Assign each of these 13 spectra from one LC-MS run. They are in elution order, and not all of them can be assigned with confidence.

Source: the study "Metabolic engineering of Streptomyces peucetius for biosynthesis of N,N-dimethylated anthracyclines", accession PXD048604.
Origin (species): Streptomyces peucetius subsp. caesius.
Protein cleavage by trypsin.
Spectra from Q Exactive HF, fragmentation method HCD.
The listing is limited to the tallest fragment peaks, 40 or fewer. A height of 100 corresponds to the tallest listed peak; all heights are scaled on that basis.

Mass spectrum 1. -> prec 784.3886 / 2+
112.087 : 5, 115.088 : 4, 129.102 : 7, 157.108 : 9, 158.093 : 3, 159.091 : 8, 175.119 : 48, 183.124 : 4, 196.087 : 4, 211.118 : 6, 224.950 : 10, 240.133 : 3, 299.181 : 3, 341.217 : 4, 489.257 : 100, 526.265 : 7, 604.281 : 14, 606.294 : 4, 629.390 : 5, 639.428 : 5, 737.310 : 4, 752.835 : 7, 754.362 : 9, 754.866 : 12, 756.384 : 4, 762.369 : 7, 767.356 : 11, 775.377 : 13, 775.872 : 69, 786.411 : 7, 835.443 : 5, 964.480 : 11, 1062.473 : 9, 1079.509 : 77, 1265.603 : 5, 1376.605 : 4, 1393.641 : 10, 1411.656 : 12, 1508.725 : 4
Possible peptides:
1. RAASYTK[+57.0215]EDWQR [45%]
Ions assigned: imm(R-NH3) (112.087); y1-H2O (157.108); y1-NH3 (158.093); imm(W) (159.091); y1 (175.119); b2-NH3 (211.118); b3 (299.181); y3 (489.257); y4 (604.281); prec-H2O 2+ (775.377); prec-NH3 2+ (775.872); b7 (835.443); b8 (964.480); b9-NH3 (1062.473); b9 (1079.509); b10 (1265.603); b11-NH3 (1376.605); b11 (1393.641); y11 (1411.656)

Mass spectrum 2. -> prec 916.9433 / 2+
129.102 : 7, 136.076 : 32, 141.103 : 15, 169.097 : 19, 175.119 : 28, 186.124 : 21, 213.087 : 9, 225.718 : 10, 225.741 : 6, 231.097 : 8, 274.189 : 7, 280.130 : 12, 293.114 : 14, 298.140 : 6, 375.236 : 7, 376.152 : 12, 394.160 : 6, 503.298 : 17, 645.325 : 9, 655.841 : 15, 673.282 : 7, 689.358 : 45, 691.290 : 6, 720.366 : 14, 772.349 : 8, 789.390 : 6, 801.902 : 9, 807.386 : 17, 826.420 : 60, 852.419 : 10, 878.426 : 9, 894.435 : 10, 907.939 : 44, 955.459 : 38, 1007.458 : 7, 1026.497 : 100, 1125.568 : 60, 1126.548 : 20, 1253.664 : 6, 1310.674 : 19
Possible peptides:
1. ETYEK[+57.0215]VAEHGEQTVR [75%]
Ions assigned: imm(Y) (136.076); y1 (175.119); b2-H2O (213.087); b2 (231.097); y2 (274.189); YE internal (293.114); y3 (375.236); b3-H2O (376.152); b3 (394.160); y4 (503.298); y11 2+ (655.841); y6 (689.358); b5-NH3 (691.290); y12 2+ (720.366); b6-H2O (789.390); y13 2+ (801.902); b6 (807.386); y7 (826.420); y14 2+ (852.419); b7 (878.426); prec-H2O 2+ (907.939); y8 (955.459); b8 (1007.458); y9 (1026.497); y10 (1125.568); y11 (1310.674)

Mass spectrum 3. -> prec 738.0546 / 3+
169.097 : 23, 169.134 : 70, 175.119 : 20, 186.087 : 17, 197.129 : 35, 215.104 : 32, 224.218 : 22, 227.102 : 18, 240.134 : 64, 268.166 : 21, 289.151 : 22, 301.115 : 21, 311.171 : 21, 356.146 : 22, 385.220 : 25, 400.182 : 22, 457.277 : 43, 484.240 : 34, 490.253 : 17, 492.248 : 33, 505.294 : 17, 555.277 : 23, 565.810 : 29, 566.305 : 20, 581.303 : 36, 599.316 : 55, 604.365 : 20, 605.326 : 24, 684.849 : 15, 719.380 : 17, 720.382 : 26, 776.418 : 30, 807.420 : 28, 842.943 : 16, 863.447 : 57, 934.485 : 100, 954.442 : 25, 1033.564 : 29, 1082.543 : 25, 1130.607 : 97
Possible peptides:
1. VN[+0.9840]GQKAPEEKPVASGDVASTVK [98%]
Ions assigned: AP internal (169.097); PV-CO internal (169.134); GQ internal (186.087); PV internal (197.129); b2 (215.104); PE internal (227.102); PVA internal (268.166); N[+0.9840]GQ internal (301.115); PEE internal (356.146); GQKA internal (385.220); b4 (400.182); PEEK internal (484.240); y5 (505.294); y12 2+ (565.810); b6-H2O (581.303); b6 (599.316); y6 (604.365); y7 (719.380); y8 (776.418); y16 2+ (807.420); y17 2+ (842.943); y9 (863.447); y10 (934.485); b9 (954.442); y11 (1033.564); b10 (1082.543); y12 (1130.607)

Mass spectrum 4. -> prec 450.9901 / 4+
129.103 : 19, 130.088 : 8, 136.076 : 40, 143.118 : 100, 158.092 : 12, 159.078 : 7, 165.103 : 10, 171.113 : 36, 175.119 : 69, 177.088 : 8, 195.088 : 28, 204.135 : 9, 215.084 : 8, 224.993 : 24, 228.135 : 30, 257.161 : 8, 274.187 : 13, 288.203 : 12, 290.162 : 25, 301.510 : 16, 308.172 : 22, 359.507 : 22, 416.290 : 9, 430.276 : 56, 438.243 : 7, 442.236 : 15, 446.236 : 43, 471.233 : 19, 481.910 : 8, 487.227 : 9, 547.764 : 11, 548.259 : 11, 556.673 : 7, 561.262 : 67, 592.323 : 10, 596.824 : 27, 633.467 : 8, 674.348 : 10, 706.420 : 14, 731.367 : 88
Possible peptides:
1. HGLYHTNRDYLGVVR with an M+1 precursor [99%]
Ions assigned: imm(Y) (136.076); GL-CO internal (143.118); y1-NH3 (158.092); GL internal (171.113); y1 (175.119); b2 (195.088); y2-NH3 (257.161); y2 (274.187); b3-H2O (290.162); b3 (308.172); y4 (430.276); prec-H2O 4+ (446.236); b4 (471.233); TNRD internal (487.227); b9 2+ (547.764); y10 2+ (596.824); y6 (706.420)

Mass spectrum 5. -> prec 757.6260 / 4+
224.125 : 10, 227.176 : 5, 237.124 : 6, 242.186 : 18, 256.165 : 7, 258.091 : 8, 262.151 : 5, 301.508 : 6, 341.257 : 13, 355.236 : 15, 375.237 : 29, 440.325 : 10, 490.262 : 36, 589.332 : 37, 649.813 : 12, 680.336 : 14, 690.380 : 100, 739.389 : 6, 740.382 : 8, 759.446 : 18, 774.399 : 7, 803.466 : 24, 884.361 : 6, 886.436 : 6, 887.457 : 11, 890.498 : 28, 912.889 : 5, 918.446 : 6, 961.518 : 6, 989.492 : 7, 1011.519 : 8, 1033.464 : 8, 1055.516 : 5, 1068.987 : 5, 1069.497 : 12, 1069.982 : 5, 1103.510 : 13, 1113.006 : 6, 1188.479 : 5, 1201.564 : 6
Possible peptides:
1. LKVVPSDREVSHDDSDGDGGASITVDLSR with an M+1 precursor [90%]
Ions assigned: y4-NH3 2+ (237.124); b2 (242.186); y2 (262.151); b3 (341.257); y3 (375.237); b4 (440.325); y4 (490.262); y5 (589.332); y6 (690.380); y7 (803.466); y8 (890.498); y9 (961.518); b20 2+ (1033.464); b21 2+ (1068.987); b21 2+ isotope (1069.497); b22-H2O 2+ (1103.510)

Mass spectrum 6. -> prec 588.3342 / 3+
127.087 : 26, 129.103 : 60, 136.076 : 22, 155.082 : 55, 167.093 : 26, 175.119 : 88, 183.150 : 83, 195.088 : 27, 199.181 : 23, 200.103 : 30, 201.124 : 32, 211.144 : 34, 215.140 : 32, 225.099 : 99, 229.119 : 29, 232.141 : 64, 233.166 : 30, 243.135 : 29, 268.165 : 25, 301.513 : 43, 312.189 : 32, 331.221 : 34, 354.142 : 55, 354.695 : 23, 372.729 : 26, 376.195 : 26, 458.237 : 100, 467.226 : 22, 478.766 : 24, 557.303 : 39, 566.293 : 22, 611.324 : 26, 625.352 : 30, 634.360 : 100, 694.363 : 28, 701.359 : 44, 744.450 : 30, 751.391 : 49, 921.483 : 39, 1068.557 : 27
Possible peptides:
1. LDGPLPLTPN[+0.9840]GKLDRR [85%]
Ions assigned: y1 (175.119); a2 (201.124); b2 (229.119); GPL internal (268.165); y2 (331.221); y6 2+ (372.729); y8 2+ (478.766); y11-H2O 2+ (625.352); y11 2+ (634.360); y6 (744.450)

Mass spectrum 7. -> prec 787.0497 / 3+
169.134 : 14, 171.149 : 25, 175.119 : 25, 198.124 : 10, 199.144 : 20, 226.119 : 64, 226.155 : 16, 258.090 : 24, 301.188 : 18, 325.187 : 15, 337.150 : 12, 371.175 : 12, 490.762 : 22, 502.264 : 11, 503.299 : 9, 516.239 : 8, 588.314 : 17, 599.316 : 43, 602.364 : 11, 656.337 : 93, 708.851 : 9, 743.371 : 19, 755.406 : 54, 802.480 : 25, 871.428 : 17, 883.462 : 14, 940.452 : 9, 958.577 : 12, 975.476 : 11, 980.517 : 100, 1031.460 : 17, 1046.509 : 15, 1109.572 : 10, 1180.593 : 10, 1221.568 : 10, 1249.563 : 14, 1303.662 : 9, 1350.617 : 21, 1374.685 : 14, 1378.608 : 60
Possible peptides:
1. SAADRLEQC[+57.0215]FAEPQVGPPTER with an M+1 precursor [99%]
Ions assigned: y1 (175.119); PQ-CO internal (198.124); PQ internal (226.119); PQV internal (325.187); y9 2+ (490.762); y4 (502.264); y5 (599.316); y6 (656.337); b7 (743.371); y7 (755.406); b8 (871.428); y8 (883.462); y9 (980.517); b9 (1031.460); y11 (1180.593); a11 (1221.568); b11 (1249.563); a12 (1350.617); b12 (1378.608)

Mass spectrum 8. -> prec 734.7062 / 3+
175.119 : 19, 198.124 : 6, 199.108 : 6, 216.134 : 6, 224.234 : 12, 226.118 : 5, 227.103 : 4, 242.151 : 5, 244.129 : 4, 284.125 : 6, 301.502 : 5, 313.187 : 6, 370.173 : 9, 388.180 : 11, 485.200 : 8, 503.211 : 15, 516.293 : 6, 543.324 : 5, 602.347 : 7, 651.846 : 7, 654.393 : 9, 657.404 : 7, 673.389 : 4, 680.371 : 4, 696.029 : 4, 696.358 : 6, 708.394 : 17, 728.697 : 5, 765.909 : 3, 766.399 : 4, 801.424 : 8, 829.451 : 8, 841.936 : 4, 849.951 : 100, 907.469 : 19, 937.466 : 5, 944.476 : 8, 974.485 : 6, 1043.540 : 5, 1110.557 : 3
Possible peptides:
1. DGSKDPADLAAEFGRQPSAIR with an M+1 precursor [99%]
Ions assigned: y1 (175.119); QP-CO internal (198.124); SK internal (216.134); QP internal (226.118); KD internal (244.129); DPA internal (284.125); b4-H2O (370.173); b4 (388.180); b5-H2O (485.200); b5 (503.211); y9 2+ (516.293); y5 (543.324); y12 2+ (651.846); y20 3+ (696.029); y20 3+ isotope (696.358); y13 2+ (708.394); prec-NH3 3+ (728.697); y14 2+ (765.909); y15 2+ (801.424); y16 2+ (849.951); y17 2+ (907.469); y20 2+ (1043.540)

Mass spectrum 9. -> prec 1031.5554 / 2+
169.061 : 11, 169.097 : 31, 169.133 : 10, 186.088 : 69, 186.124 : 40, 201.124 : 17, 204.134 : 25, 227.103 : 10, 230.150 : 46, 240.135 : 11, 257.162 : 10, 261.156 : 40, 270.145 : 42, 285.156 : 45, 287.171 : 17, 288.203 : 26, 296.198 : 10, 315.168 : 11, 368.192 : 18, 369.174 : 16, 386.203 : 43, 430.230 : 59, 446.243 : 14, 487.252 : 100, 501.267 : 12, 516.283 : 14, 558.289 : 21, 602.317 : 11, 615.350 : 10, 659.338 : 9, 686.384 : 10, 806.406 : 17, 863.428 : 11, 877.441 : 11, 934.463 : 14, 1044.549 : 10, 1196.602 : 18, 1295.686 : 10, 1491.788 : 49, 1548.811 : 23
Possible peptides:
1. ANVTK[+57.0215]PVVGYVAGFTAPEGK [45%]
2. ANVTKPVVGYVAGFTAPEGK[+57.0215] [25%]
Ions assigned (best match): b2-NH3 (169.061); AP internal (169.097); b2 (186.088); y2-H2O (186.124); VT internal (201.124); y2 (204.134); PE internal (227.103); a3 (257.162); TAP internal (270.145); b3 (285.156); TK[+57.0215] internal (287.171); PVV internal (296.198); y3-H2O (315.168); b4-H2O (368.192); b4-NH3 (369.174); b4 (386.203); y4 (430.230); y5 (501.267); PVVGY internal (516.283); y6 (602.317); PVVGYV internal (615.350); y8 (806.406); y9 (877.441); y12 (1196.602); y15 (1491.788)

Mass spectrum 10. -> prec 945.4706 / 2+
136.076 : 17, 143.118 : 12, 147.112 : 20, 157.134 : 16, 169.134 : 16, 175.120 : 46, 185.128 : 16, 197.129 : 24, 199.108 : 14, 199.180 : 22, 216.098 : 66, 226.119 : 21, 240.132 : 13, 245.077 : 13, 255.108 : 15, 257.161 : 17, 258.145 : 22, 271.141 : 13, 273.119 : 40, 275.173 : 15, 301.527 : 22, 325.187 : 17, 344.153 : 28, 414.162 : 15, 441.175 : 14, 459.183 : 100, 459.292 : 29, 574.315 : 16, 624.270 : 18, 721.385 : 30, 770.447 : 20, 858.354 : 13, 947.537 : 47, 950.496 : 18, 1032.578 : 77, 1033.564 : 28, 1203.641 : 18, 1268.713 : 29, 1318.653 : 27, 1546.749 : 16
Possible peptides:
1. [+57.0215]-TGGADIDGNPTLFDAIQK [70%]
Ions assigned: y1 (147.112); AI-CO internal (157.134); AI internal (185.128); PT internal (199.108); b2 (216.098); b3-H2O (255.108); y2-H2O (257.161); y2-NH3 (258.145); b3 (273.119); y2 (275.173); b4 (344.153); b5-H2O (441.175); b5 (459.183); y4 (459.292); y5 (574.315); y6 (721.385); b9 (858.354); y9 (1032.578); y11 (1203.641); y12 (1318.653); y14 (1546.749)

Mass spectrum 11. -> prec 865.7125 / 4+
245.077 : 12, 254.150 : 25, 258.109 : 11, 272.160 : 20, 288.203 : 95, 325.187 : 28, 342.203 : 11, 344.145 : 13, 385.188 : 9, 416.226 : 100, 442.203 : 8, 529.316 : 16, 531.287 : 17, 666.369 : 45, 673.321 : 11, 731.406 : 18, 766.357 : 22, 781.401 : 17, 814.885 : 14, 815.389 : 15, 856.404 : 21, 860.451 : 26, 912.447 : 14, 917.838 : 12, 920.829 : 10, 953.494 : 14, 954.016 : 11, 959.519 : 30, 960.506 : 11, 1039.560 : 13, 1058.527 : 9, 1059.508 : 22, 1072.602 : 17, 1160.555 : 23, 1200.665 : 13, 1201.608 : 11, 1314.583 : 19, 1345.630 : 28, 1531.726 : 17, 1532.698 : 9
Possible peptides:
1. GLTAEQVVELQEKKPENDHLQLVETVGADIR with an M+1 precursor [90%]
Ions assigned: b3-H2O (254.150); EQ internal (258.109); b3 (272.160); y2 (288.203); b4-H2O (325.187); VEL internal (342.203); y5 (531.287); y7 (731.406); b8-NH3 (781.401); y8 (860.451); y24 3+ (920.829); y17 2+ (953.494); y9 (959.519); y27 3+ (1039.560); y10 (1072.602); y11 (1200.665); y21-NH3 2+ (1201.608)

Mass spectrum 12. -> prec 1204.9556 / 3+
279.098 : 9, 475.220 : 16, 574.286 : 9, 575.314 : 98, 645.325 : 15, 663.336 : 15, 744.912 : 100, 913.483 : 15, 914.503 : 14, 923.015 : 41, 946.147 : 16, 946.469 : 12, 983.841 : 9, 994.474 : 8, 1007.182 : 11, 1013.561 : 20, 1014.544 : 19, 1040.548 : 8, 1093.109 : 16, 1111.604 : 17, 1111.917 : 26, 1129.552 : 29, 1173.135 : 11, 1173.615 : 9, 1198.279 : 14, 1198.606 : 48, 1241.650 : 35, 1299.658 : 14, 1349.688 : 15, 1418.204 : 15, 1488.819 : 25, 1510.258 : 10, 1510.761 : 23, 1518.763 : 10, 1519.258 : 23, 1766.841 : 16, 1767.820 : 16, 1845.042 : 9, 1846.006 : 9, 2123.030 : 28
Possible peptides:
1. YDITVALHTDHC[+57.0215]PKDKLDGYVRPLLDISAER with an M+2 precursor [90%]
Ions assigned: b2 (279.098); b4-H2O (475.220); b5-H2O (574.286); y5 (575.314); b6-H2O (645.325); b6 (663.336); y13 2+ (744.912); b8 (913.483); y16-NH3 2+ (914.503); y16 2+ (923.015); y9 (1013.561); b9 (1014.544); y19 2+ (1093.109); b10 (1129.552); y20 2+ (1173.135); prec-H2O 3+ (1198.279); prec-NH3 3+ (1198.606); y21 2+ (1241.650); b22 2+ (1299.658); y23 2+ (1349.688); y24 2+ (1418.204); y13 (1488.819); y26 2+ (1510.258); y26 2+ isotope (1510.761); b26 2+ (1518.763); b26 2+ isotope (1519.258); b15 (1766.841); y16 (1845.042); b18 (2123.030)

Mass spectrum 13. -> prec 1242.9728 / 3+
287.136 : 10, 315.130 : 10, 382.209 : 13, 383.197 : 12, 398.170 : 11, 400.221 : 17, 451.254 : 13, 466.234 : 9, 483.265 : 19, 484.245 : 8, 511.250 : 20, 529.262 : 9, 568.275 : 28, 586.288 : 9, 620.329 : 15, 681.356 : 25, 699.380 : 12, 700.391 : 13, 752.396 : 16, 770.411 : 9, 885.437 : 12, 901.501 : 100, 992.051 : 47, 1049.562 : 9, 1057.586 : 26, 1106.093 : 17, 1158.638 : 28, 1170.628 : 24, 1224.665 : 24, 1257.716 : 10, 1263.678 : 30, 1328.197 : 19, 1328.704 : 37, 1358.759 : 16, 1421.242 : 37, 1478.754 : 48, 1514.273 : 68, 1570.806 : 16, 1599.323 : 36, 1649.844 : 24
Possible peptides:
1. LGEGATGLADWESVELDRPGGGTVTVTGVPAIHGPGPR with an M+1 precursor [99%]
Ions assigned: GATG internal (287.136); GEGA internal (315.130); y9 2+ (451.254); y5 (483.265); b6-H2O (511.250); b6 (529.262); b7-H2O (568.275); b7 (586.288); y6 (620.329); b8-H2O (681.356); b9-H2O (752.396); b9 (770.411); b10 (885.437); y9 (901.501); y21 2+ (992.051); y22 2+ (1049.562); y11 (1057.586); y23 2+ (1106.093); y12 (1158.638); y24 2+ (1170.628); y13 (1257.716); y26 2+ (1263.678); y27 2+ (1328.197); y27 2+ isotope (1328.704); y14 (1358.759); y28 2+ (1421.242); y29 2+ (1478.754); y30 2+ (1514.273); y31 2+ (1570.806); y32 2+ (1599.323); y33 2+ (1649.844)